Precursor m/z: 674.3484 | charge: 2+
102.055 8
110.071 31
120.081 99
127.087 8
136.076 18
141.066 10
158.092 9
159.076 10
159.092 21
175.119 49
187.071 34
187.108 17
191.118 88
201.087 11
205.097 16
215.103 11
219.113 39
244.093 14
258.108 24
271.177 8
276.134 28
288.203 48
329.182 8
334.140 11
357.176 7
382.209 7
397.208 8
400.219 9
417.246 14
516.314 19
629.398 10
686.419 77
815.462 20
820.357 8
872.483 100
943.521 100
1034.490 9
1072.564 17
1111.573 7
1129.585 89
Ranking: {"AFGEAGEGLVELR": "high"}
Mods: none | Precursor mass error: -0.6 ppm | Cleavages seen: 11 of 12 | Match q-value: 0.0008 | Stretches of unproven order: A1-F2
Labelled peaks: 102.06 immonium E, 120.08 immonium F, 158.09 y1-NH3, 159.08 GE-CO internal, 175.12 y1, 187.07 GE internal, 191.12 a2, 201.09 EA internal, 205.10 FG internal, 219.11 b2, 244.09 GEG internal, 258.11 GEA internal, 271.18 y2-NH3, 276.13 b3, 288.20 y2, 334.14 FGE internal, 357.18 GEGL internal, 400.22 y3-NH3, 417.25 y3, 516.31 y4, 629.40 y5, 686.42 y6, 815.46 y7, 872.48 y8, 943.52 y9, 1072.56 y10, 1111.57 y11-H2O, 1129.59 y11

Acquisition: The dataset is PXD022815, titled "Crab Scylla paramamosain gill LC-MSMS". organism=Scylla paramamosain. enzyme=trypsin. These are HCD spectra acquired on Orbitrap Fusion Lumos.